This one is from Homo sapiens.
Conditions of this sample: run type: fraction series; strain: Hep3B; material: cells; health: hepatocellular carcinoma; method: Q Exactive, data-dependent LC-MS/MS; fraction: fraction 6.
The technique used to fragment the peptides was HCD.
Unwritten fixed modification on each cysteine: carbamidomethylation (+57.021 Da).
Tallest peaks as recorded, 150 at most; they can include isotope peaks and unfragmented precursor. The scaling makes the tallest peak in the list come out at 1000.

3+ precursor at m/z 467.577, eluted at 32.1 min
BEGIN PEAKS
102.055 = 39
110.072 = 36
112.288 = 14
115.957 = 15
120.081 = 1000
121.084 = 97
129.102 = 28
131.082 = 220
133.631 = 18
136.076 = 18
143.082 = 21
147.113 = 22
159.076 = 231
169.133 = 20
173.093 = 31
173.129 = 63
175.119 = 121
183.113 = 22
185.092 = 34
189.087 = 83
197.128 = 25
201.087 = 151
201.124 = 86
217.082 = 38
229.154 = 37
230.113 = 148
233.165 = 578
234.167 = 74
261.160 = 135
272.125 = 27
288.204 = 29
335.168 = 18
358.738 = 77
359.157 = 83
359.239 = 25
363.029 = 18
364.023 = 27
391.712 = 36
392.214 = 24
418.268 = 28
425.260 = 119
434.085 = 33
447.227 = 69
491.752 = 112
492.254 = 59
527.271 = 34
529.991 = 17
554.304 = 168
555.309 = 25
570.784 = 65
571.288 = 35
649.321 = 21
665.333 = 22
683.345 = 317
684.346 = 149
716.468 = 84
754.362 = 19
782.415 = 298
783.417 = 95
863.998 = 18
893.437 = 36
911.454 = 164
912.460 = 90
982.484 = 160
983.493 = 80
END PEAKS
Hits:
  FLSAAEVEEHLR (confident)
Modified residues: none; Backbone bonds with an ion: 10 of 11; Taxon: Homo sapiens
Assignments:
imm(E) 102.055
imm(H) 110.072
imm(F) 120.081
imm(F) 13C 121.084
int SA-CO 131.082
int AA 143.082
int SA 159.076
int AE-CO 173.093
int LS-CO 173.129
y1 175.119
int LS-H2O 183.113
int AE 201.087
int LS 201.124
int SAA 230.113
a2 233.165
a2 13C 234.167
b2 261.160
int AAE 272.125
y2 288.204
int SAAE 359.157
y6++ 391.712
y6++ 13C 392.214
y3 425.260
y7-H2O++ 447.227
y8++ 491.752
y8++ 13C 492.254
y9++ 527.271
y4 554.304
y4 13C 555.309
y10++ 570.784
y10++ 13C 571.288
y5-H2O 665.333
y5 683.345
y5 13C 684.346
y6 782.415
y6 13C 783.417
y7-H2O 893.437
y7 911.454
y7 13C 912.460
y8 982.484
y8 13C 983.493